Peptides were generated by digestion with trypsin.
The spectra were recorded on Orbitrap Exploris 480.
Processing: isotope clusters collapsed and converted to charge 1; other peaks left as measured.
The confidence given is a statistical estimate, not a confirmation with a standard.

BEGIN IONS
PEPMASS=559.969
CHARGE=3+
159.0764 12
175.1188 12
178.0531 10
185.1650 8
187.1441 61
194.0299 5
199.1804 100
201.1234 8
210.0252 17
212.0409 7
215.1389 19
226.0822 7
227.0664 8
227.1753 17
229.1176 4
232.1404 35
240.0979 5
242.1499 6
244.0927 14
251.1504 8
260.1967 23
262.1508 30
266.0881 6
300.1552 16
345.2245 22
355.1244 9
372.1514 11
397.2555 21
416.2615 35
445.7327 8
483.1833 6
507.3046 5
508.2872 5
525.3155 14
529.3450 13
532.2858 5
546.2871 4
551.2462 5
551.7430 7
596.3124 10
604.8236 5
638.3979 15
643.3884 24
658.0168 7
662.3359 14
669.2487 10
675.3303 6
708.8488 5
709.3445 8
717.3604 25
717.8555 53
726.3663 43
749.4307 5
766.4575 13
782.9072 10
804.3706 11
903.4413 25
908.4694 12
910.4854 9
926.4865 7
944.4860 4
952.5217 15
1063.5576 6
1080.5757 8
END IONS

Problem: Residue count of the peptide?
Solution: The peptide is 13 residues long.

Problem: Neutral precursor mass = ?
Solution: Result 1676.885 Da; calc: (m/z − 1.00728) × 3.

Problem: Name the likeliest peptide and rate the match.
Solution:
1. LIQDQQE[Carbamidomethyl]QIQHLK | 90%

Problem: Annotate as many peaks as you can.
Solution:
  199.1804 a2
  717.8555 y11-NH3++
  717.3604 y11-H2O++
  260.1967 y2
  397.2555 y3
  227.1753 b2
  952.5217 y7
  638.3979 y5
  662.3359 y10++
  244.0927 internal-QD
  525.3155 y4
  766.4575 y6
  372.1514 internal-QDQ
  782.9072 y12++
  596.3124 y9-NH3++
  709.3445 b6-NH3
  1080.5757 y8
  251.1504 internal-HL
  242.1499 internal-IQ
  1063.5576 y8-NH3
  749.4307 y6-NH3
  604.8236 y9++
  507.3046 y4-H2O
  508.2872 y4-NH3

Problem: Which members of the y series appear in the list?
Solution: y2, y3, y4, y5, y6, y7, y8, y9, y10 and y12.

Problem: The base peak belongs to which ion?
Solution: m/z 199.1804 = a2; the first 2 residues (LI), charge 1+, minus CO.